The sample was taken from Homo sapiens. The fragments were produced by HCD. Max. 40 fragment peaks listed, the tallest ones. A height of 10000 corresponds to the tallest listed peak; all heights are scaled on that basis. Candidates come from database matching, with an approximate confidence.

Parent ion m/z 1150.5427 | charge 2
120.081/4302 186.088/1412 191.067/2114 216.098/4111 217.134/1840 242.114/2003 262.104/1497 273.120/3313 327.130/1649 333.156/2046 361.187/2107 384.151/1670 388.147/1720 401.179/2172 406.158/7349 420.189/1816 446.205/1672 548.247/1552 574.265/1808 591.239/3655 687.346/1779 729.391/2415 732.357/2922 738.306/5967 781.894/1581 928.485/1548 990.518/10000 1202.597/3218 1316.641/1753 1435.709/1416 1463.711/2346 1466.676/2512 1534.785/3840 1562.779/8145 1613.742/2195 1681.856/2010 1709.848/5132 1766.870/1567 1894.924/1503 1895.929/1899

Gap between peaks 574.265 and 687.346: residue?
The gap is 113.081, which matches leucine or isoleucine (L/I), residue mass 113.084.

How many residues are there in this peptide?
Length: 22 residues.

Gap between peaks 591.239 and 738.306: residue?
Gap: 147.067 | Match: phenylalanine (F) | Residue mass: 147.068

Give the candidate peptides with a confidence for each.
SGPFGQIFRPDNFVFGQSGAGN[Deamidated] (high, 99%)

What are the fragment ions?
y2 +GN[Deamidated]: 191.067
y3 +A: 262.104
y5 +SG: 406.158
y7 +GQ: 591.239
y8 +F: 738.306
y14: 1466.676
y15 +F: 1613.742
b3 +SGP: 242.114
b5 +FG: 446.205
b6 +Q: 574.265
b7 +I: 687.346
b9 +FR: 990.518
b11 +PD: 1202.597
b12 +N: 1316.641
b13 +F: 1463.711
b13(2+): 732.357
b14 +V: 1562.779
b14(2+): 781.894
b15 +F: 1709.848
b16 +G: 1766.870
b17 +Q: 1894.924
y5-H2O: 388.147
a13: 1435.709
a14: 1534.785
a15: 1681.856
internal GQ: 186.088
internal QS: 216.098
internal GQS: 273.120
internal PDN: 327.130
internal FGQ: 333.156
internal NFV: 361.187
internal FGQS: 420.189
imm. F: 120.081
b17 isotope: 1895.929